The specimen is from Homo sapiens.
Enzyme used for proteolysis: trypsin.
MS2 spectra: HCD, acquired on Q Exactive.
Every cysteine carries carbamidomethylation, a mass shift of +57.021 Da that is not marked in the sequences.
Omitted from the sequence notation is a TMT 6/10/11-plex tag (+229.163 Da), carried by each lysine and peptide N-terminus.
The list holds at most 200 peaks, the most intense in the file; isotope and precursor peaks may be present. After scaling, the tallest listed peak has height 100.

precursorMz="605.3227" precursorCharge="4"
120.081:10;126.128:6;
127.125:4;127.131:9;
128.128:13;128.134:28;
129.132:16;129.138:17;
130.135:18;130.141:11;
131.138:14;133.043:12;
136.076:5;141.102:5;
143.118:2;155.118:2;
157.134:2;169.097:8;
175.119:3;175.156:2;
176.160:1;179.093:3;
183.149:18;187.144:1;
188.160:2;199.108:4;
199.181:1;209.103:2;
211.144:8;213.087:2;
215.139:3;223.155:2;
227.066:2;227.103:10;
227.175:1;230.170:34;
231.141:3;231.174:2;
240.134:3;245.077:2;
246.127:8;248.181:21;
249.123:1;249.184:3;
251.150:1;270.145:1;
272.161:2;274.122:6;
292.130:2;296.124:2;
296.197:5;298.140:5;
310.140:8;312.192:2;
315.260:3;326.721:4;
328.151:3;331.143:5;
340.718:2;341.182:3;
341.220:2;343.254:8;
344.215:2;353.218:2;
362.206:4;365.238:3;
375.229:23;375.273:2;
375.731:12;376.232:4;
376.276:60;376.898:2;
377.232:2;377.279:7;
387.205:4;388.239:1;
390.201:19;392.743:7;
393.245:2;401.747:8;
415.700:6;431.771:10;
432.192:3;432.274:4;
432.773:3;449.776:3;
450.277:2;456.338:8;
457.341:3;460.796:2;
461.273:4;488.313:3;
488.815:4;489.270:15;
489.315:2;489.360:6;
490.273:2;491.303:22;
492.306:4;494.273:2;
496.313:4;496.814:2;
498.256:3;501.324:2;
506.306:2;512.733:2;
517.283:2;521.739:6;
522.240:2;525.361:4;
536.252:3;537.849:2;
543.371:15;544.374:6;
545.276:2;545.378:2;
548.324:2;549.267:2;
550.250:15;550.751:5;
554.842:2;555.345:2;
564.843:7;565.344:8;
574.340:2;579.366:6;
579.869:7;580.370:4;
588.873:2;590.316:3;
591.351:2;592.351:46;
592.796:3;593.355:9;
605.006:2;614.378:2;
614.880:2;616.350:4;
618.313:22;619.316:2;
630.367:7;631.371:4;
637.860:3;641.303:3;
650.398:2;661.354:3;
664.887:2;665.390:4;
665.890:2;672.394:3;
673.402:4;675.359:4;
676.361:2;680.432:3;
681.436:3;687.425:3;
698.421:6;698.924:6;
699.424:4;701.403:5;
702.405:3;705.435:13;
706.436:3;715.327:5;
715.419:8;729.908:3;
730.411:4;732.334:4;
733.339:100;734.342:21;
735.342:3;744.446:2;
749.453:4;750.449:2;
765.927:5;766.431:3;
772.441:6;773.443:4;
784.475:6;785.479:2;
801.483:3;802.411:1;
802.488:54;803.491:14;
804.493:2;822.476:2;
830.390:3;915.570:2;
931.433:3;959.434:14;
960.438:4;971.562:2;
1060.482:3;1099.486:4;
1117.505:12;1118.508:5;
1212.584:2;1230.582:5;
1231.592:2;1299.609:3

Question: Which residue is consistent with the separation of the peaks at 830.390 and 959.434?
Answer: Observed difference: 129.044. Matching residue: glutamate (E). Residue mass: 129.043.

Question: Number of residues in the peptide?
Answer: It contains 17 residues.

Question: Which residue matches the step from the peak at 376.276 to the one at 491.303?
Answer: The two peaks differ by 115.027; this matches aspartate (D), residue mass 115.027.

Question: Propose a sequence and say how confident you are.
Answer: CVEDPETGLCLLPLTDK, 0.99

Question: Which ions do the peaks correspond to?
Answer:
126.13,reporter
127.13,reporter
127.13,reporter
128.13,reporter
128.13,reporter
129.13,reporter
129.14,reporter
130.14,reporter
130.14,reporter
131.14,reporter
133.04,imm(C(cam))
183.15,internal LP-CO
187.14,internal LT-CO
199.11,internal PE-CO
199.18,internal LL-CO
211.14,internal LP
213.09,internal DP
215.14,internal LT
227.07,internal ED-H2O
227.10,internal PE
227.18,internal LL
230.17,tag ion
231.17,tag ion isotope
245.08,internal ED
246.13,internal LC-CO
272.16,internal TGL
274.12,internal LC
310.14,internal PET-H2O
312.19,internal PLT
328.15,internal PET
331.14,internal GLC
344.22,y4-H2O^2
353.22,y4^2
362.21,a1
376.28,y1
377.28,y1 isotope
387.21,internal LCL
390.20,b1
392.74,y5-H2O^2
393.25,y5-H2O^2 isotope
401.75,y5^2
432.19,internal TGLC
449.78,y6-NH3^2
450.28,y6-NH3^2 isotope
461.27,a2
489.27,b2
490.27,b2 isotope
491.30,y2
492.31,y2 isotope
498.26,internal PETGL
574.34,y3-H2O
590.32,a3
592.35,y3
593.36,y3 isotope
618.31,b3
619.32,b3 isotope
687.43,y4-H2O
705.44,y4
706.44,y4 isotope
715.33,b4-H2O
733.34,b4
734.34,b4 isotope
735.34,b4 2nd isotope
784.48,y5-H2O
785.48,y5-H2O isotope
802.49,y5
803.49,y5 isotope
804.49,y5 2nd isotope
830.39,b5
915.57,y6
959.43,b6
960.44,b6 isotope
1060.48,b7
1099.49,b8-H2O
1117.51,b8
1118.51,b8 isotope
1212.58,b9-H2O
1230.58,b9
1231.59,b9 isotope

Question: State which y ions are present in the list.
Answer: y1, y2, y3, y4, y5 and y6.

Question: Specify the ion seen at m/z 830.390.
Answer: m/z 830.390 represents b5, namely the first 5 residues (CVEDP), charge 1+.